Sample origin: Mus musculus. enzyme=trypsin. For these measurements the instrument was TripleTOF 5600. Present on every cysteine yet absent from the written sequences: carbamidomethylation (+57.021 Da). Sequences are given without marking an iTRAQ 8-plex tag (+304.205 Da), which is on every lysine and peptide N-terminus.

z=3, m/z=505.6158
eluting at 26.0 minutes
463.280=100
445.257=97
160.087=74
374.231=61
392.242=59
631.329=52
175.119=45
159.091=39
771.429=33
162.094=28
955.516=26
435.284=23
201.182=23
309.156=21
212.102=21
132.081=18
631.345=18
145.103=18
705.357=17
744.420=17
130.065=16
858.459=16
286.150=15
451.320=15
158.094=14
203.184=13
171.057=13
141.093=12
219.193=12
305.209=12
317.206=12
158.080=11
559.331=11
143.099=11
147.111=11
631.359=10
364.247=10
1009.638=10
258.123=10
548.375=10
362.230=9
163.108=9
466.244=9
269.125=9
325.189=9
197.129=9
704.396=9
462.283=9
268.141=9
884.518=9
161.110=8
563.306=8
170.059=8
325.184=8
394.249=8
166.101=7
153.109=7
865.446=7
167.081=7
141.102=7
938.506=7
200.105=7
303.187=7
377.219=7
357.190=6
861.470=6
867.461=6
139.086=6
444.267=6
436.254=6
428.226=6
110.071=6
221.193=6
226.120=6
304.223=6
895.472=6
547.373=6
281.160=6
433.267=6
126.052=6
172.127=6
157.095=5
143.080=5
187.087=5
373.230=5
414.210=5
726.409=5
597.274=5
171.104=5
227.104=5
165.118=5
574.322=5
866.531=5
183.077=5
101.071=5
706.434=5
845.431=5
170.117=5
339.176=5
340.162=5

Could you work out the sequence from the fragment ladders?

The neutral mass is 1513.826 Da for the 3+ precursor at m/z 505.6158.

y series, C-terminal end first, starting from the mass of water plus a proton (19.018):
y1 175.119: +156.101 = R
y 445.257: +270.138 = maybe N + R; order not shown
y 631.329: +186.072 = W
y 744.420: +113.091 = L/I
y 858.459: +114.039 = N
y 955.516: +97.057 = P
Subtract the last y ion from the whole peptide (MH+): 559.32 = an unread stretch

In the b series, reading runs from the N-terminus and begins at a proton (1.007):
b1 392.242: +391.235 = S with the terminal +304.21
b2 463.280: +71.038 = A
b 771.429: +308.149 = an unread stretch
b 884.518: +113.089 = L/I

b 463.280 plus y 955.516 differs from the neutral mass plus two protons by 97.04 = P

Sequence with mass gaps: SAPPNLW[270.138 Da]R. Mass does not tell L from I, so L stands for either.

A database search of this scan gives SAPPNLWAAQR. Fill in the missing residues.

270.138: AAQ, 270.133 by calculation
The peptide's calculated mass is 1513.831 Da.

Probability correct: 0.99
Fragment matches:
b2: 463.280
y4: 445.257
b1: 392.242
y5: 631.329
y1: 175.119
imm W: 159.091
b5: 771.429
y8: 955.516
a2: 435.284
int. PPN: 309.156
y6: 744.420
y7: 858.459
y2-NH3: 286.150
y1-NH3: 158.094
a1: 364.247
int. PNL: 325.189
b6: 884.518
y3-NH3: 357.190
y4-NH3: 428.226
imm Q: 101.071